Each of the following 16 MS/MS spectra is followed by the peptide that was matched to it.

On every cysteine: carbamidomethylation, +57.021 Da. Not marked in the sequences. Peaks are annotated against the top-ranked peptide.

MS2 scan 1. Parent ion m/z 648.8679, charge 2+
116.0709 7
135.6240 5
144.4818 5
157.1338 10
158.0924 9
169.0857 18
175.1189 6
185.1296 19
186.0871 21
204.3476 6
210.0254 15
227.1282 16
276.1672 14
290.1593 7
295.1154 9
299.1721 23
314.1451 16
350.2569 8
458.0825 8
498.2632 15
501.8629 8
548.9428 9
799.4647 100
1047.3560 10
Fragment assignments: 175.12: y1 +R, 276.17: y2 +T, 799.46: y7, 185.13: b2 +IA, 299.17: b3 +N, 498.26: b5 +AQ, 158.09: y1-NH3, 157.13: a2, 186.09: internal AN, 314.15: internal NAQ
What it could be:
* IANAQPALLETR: fairly high
Modified residues: none
Monoisotopic mass: 1295.7197 Da
Error: +1.2 ppm
Residues the ladder does not order: I1-A2, A4-Q5, P6-E10

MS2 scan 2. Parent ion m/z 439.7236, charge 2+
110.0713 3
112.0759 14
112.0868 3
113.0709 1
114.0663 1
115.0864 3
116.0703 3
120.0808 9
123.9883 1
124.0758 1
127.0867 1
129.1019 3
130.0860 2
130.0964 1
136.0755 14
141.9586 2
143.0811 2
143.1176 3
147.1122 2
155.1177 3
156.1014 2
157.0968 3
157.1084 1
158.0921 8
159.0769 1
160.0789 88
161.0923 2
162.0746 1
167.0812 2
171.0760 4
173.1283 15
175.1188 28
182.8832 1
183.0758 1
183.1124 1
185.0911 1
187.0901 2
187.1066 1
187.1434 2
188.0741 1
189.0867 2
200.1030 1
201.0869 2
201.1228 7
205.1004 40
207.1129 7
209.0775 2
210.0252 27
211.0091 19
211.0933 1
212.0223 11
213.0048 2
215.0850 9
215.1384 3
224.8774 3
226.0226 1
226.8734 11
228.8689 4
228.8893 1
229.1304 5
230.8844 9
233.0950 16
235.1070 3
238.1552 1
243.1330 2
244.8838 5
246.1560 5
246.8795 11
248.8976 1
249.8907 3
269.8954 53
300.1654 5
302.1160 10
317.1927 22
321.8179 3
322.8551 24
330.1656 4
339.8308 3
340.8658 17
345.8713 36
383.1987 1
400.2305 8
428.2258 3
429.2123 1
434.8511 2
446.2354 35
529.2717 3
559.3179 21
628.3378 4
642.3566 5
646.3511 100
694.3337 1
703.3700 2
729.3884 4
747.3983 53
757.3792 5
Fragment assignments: 175.12: y1 +R, 246.16: y2 +A, 317.19: y3 +A, 446.24: y4 +E, 559.32: y5 +L, 646.35: y6 +S, 747.40: y7 +T, 233.10: b2 +MT, 157.11: y1-H2O, 158.09: y1-NH3, 229.13: y2-NH3, 300.17: y3-NH3, 428.23: y4-H2O, 429.21: y4-NH3, 628.34: y6-H2O, 729.39: y7-H2O, 215.09: b2-H2O, 302.12: b3-H2O, 205.10: a2, 115.09: internal AA-CO, 143.08: internal AA, 161.09: internal TS-CO, 171.08: internal TS-H2O, 173.13: internal SL-CO, 183.08: internal EA-H2O, 183.11: internal SL-H2O, 189.09: internal TS, 201.09: internal EA, 201.12: internal SL, 215.14: internal LE-CO, 243.13: internal LE, 330.17: internal SLE, 112.09: imm(R-NH3)
What it could be:
* MTSLEAAR: high
Modified residues: none
Monoisotopic mass: 877.4328 Da
Error: -0.1 ppm
Residues the ladder does not order: none

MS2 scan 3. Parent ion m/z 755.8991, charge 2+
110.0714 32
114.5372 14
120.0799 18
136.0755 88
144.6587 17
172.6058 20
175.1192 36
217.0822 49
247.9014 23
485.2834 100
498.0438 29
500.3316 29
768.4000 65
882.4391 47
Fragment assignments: 175.12: y1 +R, 485.28: y4 +PVN, 768.40: y7 +PAD, 882.44: y8 +N, 217.08: b2 +TD
What it could be:
* TDLSVLNPADPVNR: fairly high
Modified residues: none
Monoisotopic mass: 1509.7787 Da
Error: +3.3 ppm
Residues the ladder does not order: T1-D2, L3-L6, P8-D10, P11-N13

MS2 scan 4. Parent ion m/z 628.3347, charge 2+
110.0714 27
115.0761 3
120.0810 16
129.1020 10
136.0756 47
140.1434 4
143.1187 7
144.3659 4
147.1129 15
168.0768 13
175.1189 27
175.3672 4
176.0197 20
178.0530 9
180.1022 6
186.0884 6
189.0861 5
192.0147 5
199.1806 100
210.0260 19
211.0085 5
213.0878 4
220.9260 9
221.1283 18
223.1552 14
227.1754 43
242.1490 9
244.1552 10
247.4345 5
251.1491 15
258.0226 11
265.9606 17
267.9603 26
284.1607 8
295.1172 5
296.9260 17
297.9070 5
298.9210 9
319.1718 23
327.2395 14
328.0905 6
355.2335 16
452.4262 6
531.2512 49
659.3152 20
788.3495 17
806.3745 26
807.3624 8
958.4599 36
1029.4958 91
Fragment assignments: 175.12: y1 +R, 319.17: y3 +SG, 531.25: y5 +PD, 659.32: y6 +Q, 788.35: y7 +E, 958.46: y9 +GL, 1029.50: y10 +A, 227.18: b2 +LI, 355.23: b4 +AG, 199.18: a2, 327.24: a4, 213.09: internal PD, 242.15: internal IAG
What it could be:
* LIAGLEQPDSGR: high
Modified residues: none
Monoisotopic mass: 1254.6568 Da
Error: -1.6 ppm
Residues the ladder does not order: P8-D9, S10-G11

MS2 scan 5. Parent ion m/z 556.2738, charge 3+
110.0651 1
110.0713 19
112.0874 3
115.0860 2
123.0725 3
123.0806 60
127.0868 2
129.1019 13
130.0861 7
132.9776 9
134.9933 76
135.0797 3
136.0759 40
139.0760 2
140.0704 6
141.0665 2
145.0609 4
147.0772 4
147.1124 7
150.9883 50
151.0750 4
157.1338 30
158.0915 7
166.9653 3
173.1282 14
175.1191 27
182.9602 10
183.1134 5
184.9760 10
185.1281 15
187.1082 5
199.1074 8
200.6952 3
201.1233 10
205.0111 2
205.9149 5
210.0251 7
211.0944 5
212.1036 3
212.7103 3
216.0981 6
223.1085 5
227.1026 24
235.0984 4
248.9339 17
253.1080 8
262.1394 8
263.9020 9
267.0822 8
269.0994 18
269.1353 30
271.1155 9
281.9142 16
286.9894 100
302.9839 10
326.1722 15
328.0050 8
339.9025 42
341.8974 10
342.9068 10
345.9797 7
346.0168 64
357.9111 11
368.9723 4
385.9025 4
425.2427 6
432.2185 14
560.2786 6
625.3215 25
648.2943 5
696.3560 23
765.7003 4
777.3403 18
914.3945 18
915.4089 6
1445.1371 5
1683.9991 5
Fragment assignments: 175.12: y1 +R, 432.22: y3 +QE, 648.29: y5 +TD, 777.34: y6 +E, 914.39: y7 +H, 201.12: b2 +LS, 158.09: y1-NH3, 183.11: b2-H2O, 173.13: a2, 110.07: imm(H), 112.09: imm(R-NH3)
What it could be:
* LSQPEVVHETDQER: fairly high
Modified residues: none
Monoisotopic mass: 1665.7958 Da
Error: +2.2 ppm
Residues the ladder does not order: L1-S2, Q3-V7, T10-D11, Q12-E13

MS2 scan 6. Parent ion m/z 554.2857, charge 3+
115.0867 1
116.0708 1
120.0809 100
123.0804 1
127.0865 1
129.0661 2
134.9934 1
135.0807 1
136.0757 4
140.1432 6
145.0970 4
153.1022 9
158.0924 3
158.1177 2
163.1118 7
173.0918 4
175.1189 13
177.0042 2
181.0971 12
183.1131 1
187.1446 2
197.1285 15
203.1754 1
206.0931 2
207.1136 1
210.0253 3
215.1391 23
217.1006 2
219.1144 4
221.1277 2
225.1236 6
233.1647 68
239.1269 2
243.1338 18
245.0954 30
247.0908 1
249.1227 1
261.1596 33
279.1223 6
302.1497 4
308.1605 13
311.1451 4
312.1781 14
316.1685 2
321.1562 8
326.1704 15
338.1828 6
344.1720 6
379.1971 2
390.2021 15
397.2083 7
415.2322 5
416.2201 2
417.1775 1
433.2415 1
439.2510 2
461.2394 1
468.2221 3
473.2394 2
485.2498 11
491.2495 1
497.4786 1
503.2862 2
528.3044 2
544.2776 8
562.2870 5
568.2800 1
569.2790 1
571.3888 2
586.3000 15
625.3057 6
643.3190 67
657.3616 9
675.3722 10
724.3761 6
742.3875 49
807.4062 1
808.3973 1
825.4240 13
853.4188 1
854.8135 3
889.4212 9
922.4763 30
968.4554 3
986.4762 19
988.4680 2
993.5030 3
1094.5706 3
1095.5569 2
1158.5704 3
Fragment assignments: 175.12: y1 +R, 338.18: y2 +Y, 485.25: y3 +F, 586.30: y4 +T, 643.32: y5 +G, 742.39: y6 +V, 889.42: y7 +M(+15.99), 986.48: y8 +P, 1158.57: y10 +TA, 261.16: b2 +FL, 390.20: b3 +E, 503.29: b4 +I, 675.37: b6 +TA, 158.09: y1-NH3, 321.16: y2-NH3, 468.22: y3-NH3, 625.31: y5-H2O, 724.38: y6-H2O, 825.42: y7-CH4SO, 922.48: y8-CH4SO, 657.36: b6-H2O, 233.16: a2, 145.10: internal TA-CO, 173.09: internal TA, 187.14: internal IT-CO, 197.13: internal IT-H2O, 215.14: internal IT, 217.10: internal PM(+15.99)-CO, 221.13: internal TF-CO, 225.12: internal LE-H2O, 243.13: internal LE, 245.10: internal PM(+15.99), 249.12: internal TF, 417.18: internal TAPM(+15.99), 120.08: imm(F), 136.08: imm(Y)
What it could be:
* FLEITAPM(+15.99)VGTFYR: high
Modified residues: oxidation on M8
Monoisotopic mass: 1659.8331 Da
Error: +1.3 ppm
Residues the ladder does not order: F1-L2, T5-A6

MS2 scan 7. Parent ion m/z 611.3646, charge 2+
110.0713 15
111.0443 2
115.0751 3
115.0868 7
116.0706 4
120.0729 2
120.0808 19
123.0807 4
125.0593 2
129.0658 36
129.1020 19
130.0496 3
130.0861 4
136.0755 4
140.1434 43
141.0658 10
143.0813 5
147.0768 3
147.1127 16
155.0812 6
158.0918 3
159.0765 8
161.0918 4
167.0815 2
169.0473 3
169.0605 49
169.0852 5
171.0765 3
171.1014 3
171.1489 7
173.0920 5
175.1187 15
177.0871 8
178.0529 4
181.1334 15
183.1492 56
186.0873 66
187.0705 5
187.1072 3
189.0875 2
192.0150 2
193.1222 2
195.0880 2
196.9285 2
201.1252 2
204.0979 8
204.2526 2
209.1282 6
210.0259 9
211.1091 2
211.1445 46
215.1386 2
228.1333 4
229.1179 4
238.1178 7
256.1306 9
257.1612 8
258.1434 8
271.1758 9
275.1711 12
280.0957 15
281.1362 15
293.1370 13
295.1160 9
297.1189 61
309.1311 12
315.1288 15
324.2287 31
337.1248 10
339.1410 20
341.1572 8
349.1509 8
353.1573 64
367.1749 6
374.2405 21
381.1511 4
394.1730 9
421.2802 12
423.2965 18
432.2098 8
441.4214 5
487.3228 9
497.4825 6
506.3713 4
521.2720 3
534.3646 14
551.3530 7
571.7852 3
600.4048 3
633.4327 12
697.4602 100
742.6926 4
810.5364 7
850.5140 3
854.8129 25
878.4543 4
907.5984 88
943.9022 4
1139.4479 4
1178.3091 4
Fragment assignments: 147.11: y1 +K, 275.17: y2 +Q, 374.24: y3 +V, 487.32: y4 +I, 600.40: y5 +L, 697.46: y6 +P, 810.54: y7 +L, 907.60: y8 +P, 187.07: b2 +EG, 315.13: b3 +Q, 129.10: y1-H2O, 130.09: y1-NH3, 257.16: y2-H2O, 258.14: y2-NH3, 169.06: b2-H2O, 297.12: b3-H2O, 394.17: b4-H2O, 159.08: a2, 324.23: internal LPL, 421.28: internal PLPL, 423.30: internal PLIV, 534.36: internal PLPLI, 551.35: internal PLIVQ, 633.43: internal PLPLIV
What it could be:
* EGQPLPLIVQK: high
Modified residues: none
Monoisotopic mass: 1220.7129 Da
Error: +1.5 ppm
Residues the ladder does not order: E1-G2

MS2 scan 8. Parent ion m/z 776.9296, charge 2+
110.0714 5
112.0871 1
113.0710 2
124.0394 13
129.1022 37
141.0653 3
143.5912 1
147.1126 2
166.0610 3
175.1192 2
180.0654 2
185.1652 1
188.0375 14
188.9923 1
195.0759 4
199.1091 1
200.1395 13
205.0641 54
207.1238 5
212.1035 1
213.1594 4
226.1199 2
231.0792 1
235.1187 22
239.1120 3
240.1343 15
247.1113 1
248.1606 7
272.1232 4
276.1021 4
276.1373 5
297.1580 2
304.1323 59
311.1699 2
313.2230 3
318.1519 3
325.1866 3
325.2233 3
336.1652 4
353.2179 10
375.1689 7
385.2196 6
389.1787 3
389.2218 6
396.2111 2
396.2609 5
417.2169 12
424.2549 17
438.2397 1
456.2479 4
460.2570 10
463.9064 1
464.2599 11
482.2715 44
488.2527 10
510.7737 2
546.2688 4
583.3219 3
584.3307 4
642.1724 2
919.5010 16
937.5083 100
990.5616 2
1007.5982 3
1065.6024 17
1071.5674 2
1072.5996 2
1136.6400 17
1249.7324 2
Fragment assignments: 147.11: y1 +K, 248.16: y2 +T, 385.22: y3 +H, 482.27: y4 +P, 583.32: y5 +T, 937.51: y9, 1065.60: y10 +K, 1136.64: y11 +A, 1249.73: y12 +L, 205.06: b2 +GM(+15.99), 304.13: b3 +V, 417.22: b4 +L, 488.25: b5 +A, 129.10: y1-H2O, 464.26: y4-H2O, 919.50: y9-H2O, 460.26: y9-H2O 2+, 141.07: b2-CH4SO, 240.13: b3-CH4SO, 353.22: b4-CH4SO, 424.25: b5-CH4SO, 276.14: a3, 389.22: a4, 185.17: internal VL-CO, 199.11: internal TP, 200.14: internal AK, 207.12: internal PH-CO, 213.16: internal VL, 235.12: internal PH, 239.11: internal HT, 247.11: internal M(+15.99)V, 313.22: internal LAK, 336.17: internal TPH, 456.25: internal PGSIT, 110.07: imm(H)
What it could be:
* GM(+15.99)VLAKPGSITPHTK: high
Modified residues: oxidation on M2
Monoisotopic mass: 1551.8443 Da
Error: +0.2 ppm
Residues the ladder does not order: G1-M2, P7-I10

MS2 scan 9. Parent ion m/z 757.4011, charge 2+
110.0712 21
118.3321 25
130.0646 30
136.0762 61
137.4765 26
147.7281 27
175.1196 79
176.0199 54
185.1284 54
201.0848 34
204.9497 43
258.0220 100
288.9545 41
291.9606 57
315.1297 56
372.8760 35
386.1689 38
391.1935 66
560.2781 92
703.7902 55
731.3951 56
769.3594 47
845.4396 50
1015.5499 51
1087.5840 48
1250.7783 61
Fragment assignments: 175.12: y1 +R, 391.19: y3 +SE, 731.40: y7, 845.44: y8 +N, 1015.55: y10 +GL, 185.13: b2 +IA, 315.13: internal AEN, 386.17: internal AENA
What it could be:
* IAENAGLNGAVISER: fairly high
Modified residues: none
Monoisotopic mass: 1512.7896 Da
Error: -1.3 ppm
Residues the ladder does not order: I1-A2, E3-A5, G6-L7, G9-I12, S13-E14

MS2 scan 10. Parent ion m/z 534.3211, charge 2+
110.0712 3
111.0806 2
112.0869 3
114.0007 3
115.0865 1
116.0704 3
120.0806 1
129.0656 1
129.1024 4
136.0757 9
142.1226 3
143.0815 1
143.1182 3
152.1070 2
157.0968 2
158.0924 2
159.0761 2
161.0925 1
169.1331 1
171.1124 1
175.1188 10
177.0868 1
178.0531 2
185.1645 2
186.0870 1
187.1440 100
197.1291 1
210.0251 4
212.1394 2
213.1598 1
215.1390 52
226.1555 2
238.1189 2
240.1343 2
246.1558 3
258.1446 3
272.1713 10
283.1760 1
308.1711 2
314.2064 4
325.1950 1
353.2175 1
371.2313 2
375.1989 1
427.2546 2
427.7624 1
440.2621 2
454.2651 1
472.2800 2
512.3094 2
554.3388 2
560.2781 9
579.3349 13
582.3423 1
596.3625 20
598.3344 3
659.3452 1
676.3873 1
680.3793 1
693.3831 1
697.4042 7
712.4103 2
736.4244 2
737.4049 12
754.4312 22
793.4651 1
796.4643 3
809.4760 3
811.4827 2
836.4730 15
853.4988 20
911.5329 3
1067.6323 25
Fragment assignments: 175.12: y1 +R, 272.17: y2 +P, 596.36: y5 +PAR, 697.40: y6 +T, 754.43: y7 +G, 853.50: y8 +V, 427.25: y8 2+, 215.14: b2 +TI, 314.21: b3 +V, 371.23: b4 +G, 472.28: b5 +T, 796.46: b8 +PAR, 158.09: y1-NH3, 579.33: y5-NH3, 680.38: y6-NH3, 736.42: y7-H2O, 737.40: y7-NH3, 836.47: y8-NH3, 197.13: b2-H2O, 353.22: b4-H2O, 454.27: b5-H2O, 187.14: a2, 1067.63: precursor, 129.10: internal VG-CO, 157.10: internal VG, 159.08: internal GT, 185.16: internal IV-CO, 213.16: internal IV, 240.13: internal VGT-H2O, 258.14: internal VGT, 112.09: imm(R-NH3)
What it could be:
* TIVGTPARPR: high
Modified residues: none
Monoisotopic mass: 1066.6247 Da
Error: +2.7 ppm
Residues the ladder does not order: T1-I2, P6-R8

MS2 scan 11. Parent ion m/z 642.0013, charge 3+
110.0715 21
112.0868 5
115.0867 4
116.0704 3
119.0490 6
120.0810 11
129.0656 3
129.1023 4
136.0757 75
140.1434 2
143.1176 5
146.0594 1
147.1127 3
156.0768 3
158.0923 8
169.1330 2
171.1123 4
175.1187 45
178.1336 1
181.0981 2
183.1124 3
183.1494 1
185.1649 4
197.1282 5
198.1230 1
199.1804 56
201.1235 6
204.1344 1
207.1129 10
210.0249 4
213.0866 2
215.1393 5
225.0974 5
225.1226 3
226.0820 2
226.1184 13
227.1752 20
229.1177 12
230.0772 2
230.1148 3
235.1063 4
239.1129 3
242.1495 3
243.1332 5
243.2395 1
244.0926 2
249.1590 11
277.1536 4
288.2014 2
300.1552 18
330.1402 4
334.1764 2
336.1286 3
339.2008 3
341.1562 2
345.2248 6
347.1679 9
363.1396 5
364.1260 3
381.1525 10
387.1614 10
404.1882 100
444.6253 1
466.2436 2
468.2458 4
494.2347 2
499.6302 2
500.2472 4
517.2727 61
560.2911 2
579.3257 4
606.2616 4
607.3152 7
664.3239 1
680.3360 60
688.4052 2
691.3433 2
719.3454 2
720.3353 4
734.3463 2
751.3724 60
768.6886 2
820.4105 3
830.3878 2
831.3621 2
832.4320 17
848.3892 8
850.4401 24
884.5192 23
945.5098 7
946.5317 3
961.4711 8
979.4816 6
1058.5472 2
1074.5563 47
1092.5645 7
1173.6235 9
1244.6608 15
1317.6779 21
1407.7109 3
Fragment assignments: 175.12: y1 +R, 347.17: y3 +GD, 404.19: y4 +G, 517.27: y5 +L, 680.34: y6 +Y, 751.37: y7 +A, 850.44: y8 +V, 979.48: y9 +E, 1092.56: y10 +L, 1317.68: y12 +PQ, 227.18: b2 +LL, 607.32: b5 +QDH, 832.43: b7 +PQ, 945.51: b8 +L, 1074.56: b9 +E, 1173.62: b10 +V, 1244.66: b11 +A, 158.09: y1-NH3, 330.14: y3-NH3, 387.16: y4-NH3, 500.25: y5-NH3, 734.35: y7-NH3, 961.47: y9-H2O, 199.18: a2, 579.33: a5, 143.12: internal VA-CO, 171.11: internal VA, 198.12: internal PQ-CO, 201.12: internal EV-CO, 207.11: internal AY-CO, 215.14: internal LE-CO, 225.12: internal LE-H2O, 226.12: internal PQ, 229.12: internal EV, 230.08: internal GGD, 235.11: internal AY, 242.15: internal LQ, 243.13: internal LE, 244.09: internal QD, 249.16: internal YL-CO, 277.15: internal YL, 300.16: internal EVA, 334.18: internal VAY, 339.20: internal PQL, 381.15: internal QDH, 468.25: internal PQLE, 494.23: internal LQDH, 110.07: imm(H), 112.09: imm(R-NH3), 136.08: imm(Y)
What it could be:
* LLQDHPQLEVAYLGGDR: high
Modified residues: none
Monoisotopic mass: 1922.9850 Da
Error: -1.5 ppm
Residues the ladder does not order: Q3-H5, P6-Q7, G15-D16

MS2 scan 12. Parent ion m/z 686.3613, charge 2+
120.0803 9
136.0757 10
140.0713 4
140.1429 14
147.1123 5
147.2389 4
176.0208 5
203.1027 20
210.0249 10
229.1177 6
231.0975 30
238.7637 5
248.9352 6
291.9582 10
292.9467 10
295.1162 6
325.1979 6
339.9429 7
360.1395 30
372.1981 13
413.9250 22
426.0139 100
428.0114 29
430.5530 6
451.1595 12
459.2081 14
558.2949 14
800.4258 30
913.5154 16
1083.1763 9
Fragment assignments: 558.29: y5, 800.43: y7 +IE, 913.52: y8 +L, 231.10: b2 +TE, 360.14: b3 +E, 459.21: b4 +V, 203.10: a2
What it could be:
* TEEVLIEATNPR: fairly high
Modified residues: none
Monoisotopic mass: 1370.7042 Da
Error: +2.8 ppm
Residues the ladder does not order: T1-E2, I6-E7, A8-R12

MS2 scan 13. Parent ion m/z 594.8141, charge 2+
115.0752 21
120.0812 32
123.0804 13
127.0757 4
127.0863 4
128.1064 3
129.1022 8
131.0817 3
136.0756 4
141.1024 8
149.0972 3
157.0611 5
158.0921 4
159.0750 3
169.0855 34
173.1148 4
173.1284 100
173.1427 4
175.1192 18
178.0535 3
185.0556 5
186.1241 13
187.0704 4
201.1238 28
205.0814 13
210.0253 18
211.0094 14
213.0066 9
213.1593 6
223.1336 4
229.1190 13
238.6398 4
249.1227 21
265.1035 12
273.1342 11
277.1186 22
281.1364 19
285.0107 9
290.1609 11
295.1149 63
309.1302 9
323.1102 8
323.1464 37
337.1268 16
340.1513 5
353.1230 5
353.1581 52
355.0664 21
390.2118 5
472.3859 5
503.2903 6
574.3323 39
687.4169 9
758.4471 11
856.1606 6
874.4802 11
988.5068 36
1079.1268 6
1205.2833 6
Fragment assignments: 175.12: y1 +R, 390.21: y3 +NT, 503.29: y4 +L, 574.33: y5 +A, 687.42: y6 +I, 758.45: y7 +A, 988.51: y9 +DD, 201.12: b2 +SL, 158.09: y1-NH3, 173.13: a2
What it could be:
* SLDDAIALNTR: high
Modified residues: none
Monoisotopic mass: 1187.6146 Da
Error: -0.8 ppm
Residues the ladder does not order: S1-L2, N9-T10

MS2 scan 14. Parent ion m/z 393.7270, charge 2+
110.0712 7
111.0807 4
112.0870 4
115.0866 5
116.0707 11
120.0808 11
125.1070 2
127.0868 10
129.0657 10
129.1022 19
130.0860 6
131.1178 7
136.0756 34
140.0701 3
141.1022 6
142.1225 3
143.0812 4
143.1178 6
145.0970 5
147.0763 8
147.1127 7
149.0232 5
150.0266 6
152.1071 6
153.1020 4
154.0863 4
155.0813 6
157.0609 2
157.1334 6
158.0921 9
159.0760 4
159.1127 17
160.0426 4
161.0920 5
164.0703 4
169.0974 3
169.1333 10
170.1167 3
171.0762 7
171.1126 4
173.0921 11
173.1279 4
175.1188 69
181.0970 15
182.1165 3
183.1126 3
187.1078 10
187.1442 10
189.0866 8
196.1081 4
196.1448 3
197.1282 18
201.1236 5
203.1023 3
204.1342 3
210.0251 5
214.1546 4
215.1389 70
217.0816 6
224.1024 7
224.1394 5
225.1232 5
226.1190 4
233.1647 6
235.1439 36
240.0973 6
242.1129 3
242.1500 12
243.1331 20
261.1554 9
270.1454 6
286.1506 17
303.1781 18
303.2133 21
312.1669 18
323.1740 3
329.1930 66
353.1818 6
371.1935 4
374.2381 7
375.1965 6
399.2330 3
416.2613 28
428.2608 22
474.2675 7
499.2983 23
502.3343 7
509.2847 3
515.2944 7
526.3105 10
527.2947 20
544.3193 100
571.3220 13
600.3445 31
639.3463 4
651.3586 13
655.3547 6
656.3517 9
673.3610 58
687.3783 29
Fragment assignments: 175.12: y1 +R, 329.19: y3 +PG, 428.26: y4 +V, 499.30: y5 +A, 600.34: y6 +T, 687.38: y7 +S, 187.11: b2 +VS, 158.09: y1-NH3, 312.17: y3-NH3, 169.10: b2-H2O, 270.15: b3-H2O, 159.11: a2, 112.09: imm(R-NH3)
What it could be:
* VSTAVPGR: high
Modified residues: none
Monoisotopic mass: 785.4396 Da
Error: -0.1 ppm
Residues the ladder does not order: P6-G7

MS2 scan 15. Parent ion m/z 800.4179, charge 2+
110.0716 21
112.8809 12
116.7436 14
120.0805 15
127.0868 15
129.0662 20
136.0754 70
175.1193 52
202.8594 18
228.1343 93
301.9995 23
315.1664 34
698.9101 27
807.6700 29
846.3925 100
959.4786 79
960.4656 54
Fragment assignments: 175.12: y1 +R, 846.39: y7, 959.48: y8 +I, 129.07: b2 +GA, 228.13: b3 +V, 315.17: internal LSN
What it could be:
* GAVLSNVIATQNPCR: fairly high
Modified residues: only the fixed ones
Monoisotopic mass: 1598.8199 Da
Error: +0.9 ppm
Residues the ladder does not order: G1-A2, L4-V7, A9-C14

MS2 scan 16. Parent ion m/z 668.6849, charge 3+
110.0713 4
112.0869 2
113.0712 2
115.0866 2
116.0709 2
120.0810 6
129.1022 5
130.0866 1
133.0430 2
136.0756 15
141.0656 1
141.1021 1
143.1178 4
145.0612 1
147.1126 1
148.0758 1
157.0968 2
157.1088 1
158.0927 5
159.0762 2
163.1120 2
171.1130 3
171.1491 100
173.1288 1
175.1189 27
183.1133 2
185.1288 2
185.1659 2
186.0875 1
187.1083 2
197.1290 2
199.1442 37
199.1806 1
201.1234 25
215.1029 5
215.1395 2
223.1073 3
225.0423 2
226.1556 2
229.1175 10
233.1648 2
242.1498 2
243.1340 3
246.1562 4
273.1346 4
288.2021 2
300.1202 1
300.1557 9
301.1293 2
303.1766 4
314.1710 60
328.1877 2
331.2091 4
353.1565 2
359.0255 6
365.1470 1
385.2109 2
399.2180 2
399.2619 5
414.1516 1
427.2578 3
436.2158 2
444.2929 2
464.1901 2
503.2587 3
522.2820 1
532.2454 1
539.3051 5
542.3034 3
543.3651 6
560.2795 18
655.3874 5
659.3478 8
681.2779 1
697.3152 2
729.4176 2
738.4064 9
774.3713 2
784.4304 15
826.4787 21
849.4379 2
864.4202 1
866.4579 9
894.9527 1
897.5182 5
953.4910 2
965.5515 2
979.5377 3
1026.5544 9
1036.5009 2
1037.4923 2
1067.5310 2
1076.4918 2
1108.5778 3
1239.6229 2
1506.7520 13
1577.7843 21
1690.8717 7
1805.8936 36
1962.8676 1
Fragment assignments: 175.12: y1 +R, 331.21: y3 +GV, 444.29: y4 +I, 543.37: y5 +V, 826.48: y8 +PGE, 1506.75: y13, 1577.78: y14 +A, 1690.87: y15 +I, 1805.89: y16 +D, 199.14: b2 +VV, 314.17: b3 +D, 427.26: b4 +I, 157.11: y1-H2O, 158.09: y1-NH3, 965.55: y9-NH3, 1239.62: y11-NH3, 171.15: a2, 399.26: a4, 129.10: internal GV-CO, 141.07: internal AS-H2O, 143.12: internal IG-CO, 157.10: internal GV, 159.08: internal AS, 171.11: internal IG, 185.13: internal IA, 187.11: internal VD-CO, 201.12: internal DI-CO, 215.10: internal VD, 229.12: internal DI, 300.16: internal DIA, 328.19: internal VDI, 365.15: internal SYN, 112.09: imm(R-NH3), 133.04: imm(C(cam)), 136.08: imm(Y)
What it could be:
* VVDIASYNCRPGEVIGVR: high
Modified residues: only the fixed ones
Monoisotopic mass: 2003.0258 Da
Error: +3.5 ppm
Residues the ladder does not order: S6-R10, P11-E13, G16-V17

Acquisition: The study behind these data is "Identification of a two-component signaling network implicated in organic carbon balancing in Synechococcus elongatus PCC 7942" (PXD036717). organism=Synechococcus elongatus PCC 7942 = FACHB-805. Protease for the digest: trypsin. Note that the instrument was Q Exactive. Where isotope peaks gave a fragment's charge, it was converted to its singly charged m/z.